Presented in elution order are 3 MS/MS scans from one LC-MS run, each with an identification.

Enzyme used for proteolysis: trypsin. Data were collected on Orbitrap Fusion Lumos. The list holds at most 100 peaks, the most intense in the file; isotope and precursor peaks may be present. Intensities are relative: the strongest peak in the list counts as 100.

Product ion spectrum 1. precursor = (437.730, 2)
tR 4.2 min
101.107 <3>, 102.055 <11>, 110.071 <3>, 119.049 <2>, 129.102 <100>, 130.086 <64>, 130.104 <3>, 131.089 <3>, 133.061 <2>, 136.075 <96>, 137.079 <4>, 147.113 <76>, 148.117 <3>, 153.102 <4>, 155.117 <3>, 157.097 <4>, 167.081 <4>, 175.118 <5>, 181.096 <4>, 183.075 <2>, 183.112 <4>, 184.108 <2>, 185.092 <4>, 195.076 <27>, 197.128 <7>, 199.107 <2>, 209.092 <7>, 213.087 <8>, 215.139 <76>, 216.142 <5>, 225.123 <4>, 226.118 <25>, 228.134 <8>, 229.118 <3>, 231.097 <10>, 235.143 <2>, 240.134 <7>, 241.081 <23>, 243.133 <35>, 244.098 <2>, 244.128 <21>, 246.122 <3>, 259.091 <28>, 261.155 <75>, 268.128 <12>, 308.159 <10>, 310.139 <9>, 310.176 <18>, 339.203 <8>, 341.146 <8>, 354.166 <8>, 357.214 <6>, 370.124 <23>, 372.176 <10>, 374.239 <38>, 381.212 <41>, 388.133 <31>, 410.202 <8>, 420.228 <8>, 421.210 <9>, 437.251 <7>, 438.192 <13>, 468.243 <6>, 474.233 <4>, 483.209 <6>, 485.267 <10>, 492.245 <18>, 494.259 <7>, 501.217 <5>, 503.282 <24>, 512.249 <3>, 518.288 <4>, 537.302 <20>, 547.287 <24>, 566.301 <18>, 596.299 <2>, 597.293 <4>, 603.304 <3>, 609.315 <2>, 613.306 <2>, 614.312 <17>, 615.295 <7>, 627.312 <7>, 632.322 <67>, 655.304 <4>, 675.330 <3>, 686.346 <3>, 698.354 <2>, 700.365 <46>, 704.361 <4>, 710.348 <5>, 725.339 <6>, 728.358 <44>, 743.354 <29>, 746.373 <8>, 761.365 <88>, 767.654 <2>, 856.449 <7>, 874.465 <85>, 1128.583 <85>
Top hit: IEEELNK, probability 85% or LEEEINK, probability 15%
Fragment ions under the best match:
y1-H2O: 129.102
y6: 761.365
y1: 147.113
a2: 215.139
y2: 261.155
y5: 632.322
y1-NH3: 130.086
y3: 374.239
b2: 243.133
int EEE: 388.133
y6-H2O: 743.354
int EE: 259.091
y4: 503.282
int EEE-H2O: 370.124
int EE-H2O: 241.081
y2-NH3: 244.128
imm(E): 102.055
y4-H2O: 485.267
b3: 372.176
int EE-CO: 231.097
int LN: 228.134
b3-H2O: 354.166
y5-NH3: 615.295
b4-H2O: 483.209
y3-NH3: 357.214
a2 isotope: 216.142
b4: 501.217
b2-H2O: 225.123
y1 isotope: 148.117
y1-H2O isotope: 130.104
imm(K): 101.107
y1-NH3 isotope: 131.089

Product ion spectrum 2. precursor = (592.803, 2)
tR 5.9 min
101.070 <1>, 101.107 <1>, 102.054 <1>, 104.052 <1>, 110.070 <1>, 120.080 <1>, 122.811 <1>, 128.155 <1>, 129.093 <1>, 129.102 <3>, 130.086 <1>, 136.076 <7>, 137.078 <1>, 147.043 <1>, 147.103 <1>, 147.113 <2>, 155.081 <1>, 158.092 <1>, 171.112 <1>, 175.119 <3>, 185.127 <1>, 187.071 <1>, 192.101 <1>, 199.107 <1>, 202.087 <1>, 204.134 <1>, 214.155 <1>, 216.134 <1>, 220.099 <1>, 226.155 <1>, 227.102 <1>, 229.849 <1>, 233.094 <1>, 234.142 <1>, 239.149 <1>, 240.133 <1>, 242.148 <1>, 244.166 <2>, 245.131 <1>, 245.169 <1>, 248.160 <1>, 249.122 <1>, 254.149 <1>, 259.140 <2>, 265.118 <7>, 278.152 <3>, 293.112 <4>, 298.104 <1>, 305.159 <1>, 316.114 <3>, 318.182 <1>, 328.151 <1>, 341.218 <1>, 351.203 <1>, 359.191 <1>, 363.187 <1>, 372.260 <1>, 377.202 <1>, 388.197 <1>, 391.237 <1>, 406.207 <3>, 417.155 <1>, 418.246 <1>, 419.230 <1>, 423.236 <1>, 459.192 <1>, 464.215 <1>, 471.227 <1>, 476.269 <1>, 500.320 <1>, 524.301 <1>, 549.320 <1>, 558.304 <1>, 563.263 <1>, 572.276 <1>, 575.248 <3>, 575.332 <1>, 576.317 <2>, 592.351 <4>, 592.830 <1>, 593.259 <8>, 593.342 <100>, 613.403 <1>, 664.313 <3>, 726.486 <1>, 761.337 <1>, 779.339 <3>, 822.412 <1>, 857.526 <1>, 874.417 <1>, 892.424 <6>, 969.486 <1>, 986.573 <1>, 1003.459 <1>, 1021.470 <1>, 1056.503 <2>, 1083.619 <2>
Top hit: KSFSQMISEK, probability 98%
Fragment ions:
b8-NH3: 892.424
y1-H2O: 129.102
y1: 147.113
y9: 1056.503
b9-NH3: 1021.470
b2-NH3: 199.107
imm(F): 120.080
y1-NH3: 130.086
imm(E): 102.054
b7: 822.412
y4: 476.269
y3: 363.187
b2: 216.134
imm(M): 104.052
imm(Q): 101.070
a1: 101.107

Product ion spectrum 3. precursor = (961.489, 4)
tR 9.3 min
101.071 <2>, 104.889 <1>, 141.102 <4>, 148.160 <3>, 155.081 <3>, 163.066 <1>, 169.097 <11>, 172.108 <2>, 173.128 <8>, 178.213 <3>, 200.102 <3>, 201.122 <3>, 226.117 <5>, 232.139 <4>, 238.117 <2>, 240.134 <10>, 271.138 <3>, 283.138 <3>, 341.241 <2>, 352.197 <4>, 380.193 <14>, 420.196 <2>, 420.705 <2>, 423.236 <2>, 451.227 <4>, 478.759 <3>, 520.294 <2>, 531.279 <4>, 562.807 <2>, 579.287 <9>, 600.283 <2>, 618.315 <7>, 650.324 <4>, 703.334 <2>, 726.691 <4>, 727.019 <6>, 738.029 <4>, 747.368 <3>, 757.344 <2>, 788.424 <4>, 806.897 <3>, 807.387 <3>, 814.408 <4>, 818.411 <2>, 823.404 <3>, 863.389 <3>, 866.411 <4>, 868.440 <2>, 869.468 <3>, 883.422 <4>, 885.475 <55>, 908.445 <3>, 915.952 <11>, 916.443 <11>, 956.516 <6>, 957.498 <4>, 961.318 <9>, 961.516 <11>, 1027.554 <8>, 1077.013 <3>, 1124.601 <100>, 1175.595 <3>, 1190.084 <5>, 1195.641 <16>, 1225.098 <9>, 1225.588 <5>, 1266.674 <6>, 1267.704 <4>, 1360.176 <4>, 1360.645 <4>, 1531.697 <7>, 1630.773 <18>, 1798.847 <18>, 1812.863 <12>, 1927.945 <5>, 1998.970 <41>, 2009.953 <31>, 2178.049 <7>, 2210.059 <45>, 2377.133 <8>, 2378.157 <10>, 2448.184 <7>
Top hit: SLPQGHFQERPETHSVPAPGGPAAQAAPAAPGLSLGEGR, probability 90%
Fragment ions:
y12: 1124.601
y9: 885.475
b21: 2210.059
b18: 1998.970
y13: 1195.641
int PAPGG: 380.193
b16-H2O: 1812.863
b16++: 915.952
int PA: 169.097
int PAA: 240.134
b24++: 1225.098
y11: 1027.554
a2: 173.128
y6: 618.315
y10: 956.516
y14: 1266.674
b17: 1927.945
int PQ: 226.117
b15++: 866.411
int PGGPAA: 451.227
y5: 531.279
y2: 232.139
int PA-CO: 141.102
y8: 788.424
b27++: 1360.176
b26+++: 883.422
int PG: 155.081
int PQG: 283.138
int AAQ: 271.138
b20++: 1077.013
b2: 201.122
int AQ: 200.102
y10++: 478.759
y9-NH3: 868.440
y12++: 562.807
int PQGH: 420.196
int AQ-CO: 172.108
imm(Q): 101.071